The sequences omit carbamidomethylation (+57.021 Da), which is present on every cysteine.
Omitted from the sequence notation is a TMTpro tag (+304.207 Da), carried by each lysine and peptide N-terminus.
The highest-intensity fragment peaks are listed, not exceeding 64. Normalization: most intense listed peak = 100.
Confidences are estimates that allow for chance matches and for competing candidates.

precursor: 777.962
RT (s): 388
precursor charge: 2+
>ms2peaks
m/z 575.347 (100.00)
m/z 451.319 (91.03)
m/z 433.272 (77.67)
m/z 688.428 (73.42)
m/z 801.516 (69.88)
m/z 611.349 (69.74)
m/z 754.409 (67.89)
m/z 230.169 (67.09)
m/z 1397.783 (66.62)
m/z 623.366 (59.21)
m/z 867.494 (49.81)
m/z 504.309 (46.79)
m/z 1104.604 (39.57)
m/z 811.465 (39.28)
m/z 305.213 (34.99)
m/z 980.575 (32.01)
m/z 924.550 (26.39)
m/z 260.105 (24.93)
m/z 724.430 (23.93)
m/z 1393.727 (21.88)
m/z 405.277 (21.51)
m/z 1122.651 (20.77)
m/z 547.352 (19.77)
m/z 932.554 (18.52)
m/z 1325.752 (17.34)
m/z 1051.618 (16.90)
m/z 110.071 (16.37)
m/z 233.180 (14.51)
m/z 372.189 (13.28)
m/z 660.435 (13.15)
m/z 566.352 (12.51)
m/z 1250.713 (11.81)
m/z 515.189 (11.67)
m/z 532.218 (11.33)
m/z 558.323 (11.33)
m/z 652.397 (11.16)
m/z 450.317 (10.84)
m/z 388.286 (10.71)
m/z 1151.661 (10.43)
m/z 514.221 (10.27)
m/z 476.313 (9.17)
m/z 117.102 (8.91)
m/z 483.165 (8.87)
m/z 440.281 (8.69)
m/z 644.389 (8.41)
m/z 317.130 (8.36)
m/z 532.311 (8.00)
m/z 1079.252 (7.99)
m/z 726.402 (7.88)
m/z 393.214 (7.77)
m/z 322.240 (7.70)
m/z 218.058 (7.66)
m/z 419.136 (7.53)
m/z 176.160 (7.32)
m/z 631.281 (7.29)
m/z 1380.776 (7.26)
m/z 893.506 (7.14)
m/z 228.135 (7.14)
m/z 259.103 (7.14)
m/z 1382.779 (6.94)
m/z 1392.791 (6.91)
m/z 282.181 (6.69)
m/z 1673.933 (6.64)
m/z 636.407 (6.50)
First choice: QAAILMGDK 99%
Elemental formula: C56[13C]14H121N13[15N]4O19S | Observed mass: 1553.909 Da | Cleavage: one end was not made by the enzyme | Order not fixed by the main ion series: none
Identified fragments:
y1	451.319
y2	566.352
y3	623.366
y4	754.409
y5	867.494
y6	980.575
y7	1051.618
y8	1122.651
b1	433.272
b2	504.309
b3	575.347
b4	688.428
b5	801.516
b6	932.554
b8	1104.604
b3-NH3	558.323
a1	405.277
a2	476.313
a3	547.352
a4	660.435
whole tag	305.213

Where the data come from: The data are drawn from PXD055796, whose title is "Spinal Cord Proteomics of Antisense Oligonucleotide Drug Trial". The material is from Homo sapiens. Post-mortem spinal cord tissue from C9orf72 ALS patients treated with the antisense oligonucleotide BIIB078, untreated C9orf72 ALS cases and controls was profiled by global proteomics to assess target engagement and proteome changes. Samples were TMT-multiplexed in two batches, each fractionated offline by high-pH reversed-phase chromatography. Sample conditions: run type: fraction series; material: spinal cord tissue; extract: high-pH reversed-phase peptide fraction; fraction: 05. enzyme=trypsin. Setup: Orbitrap Astral, HCD.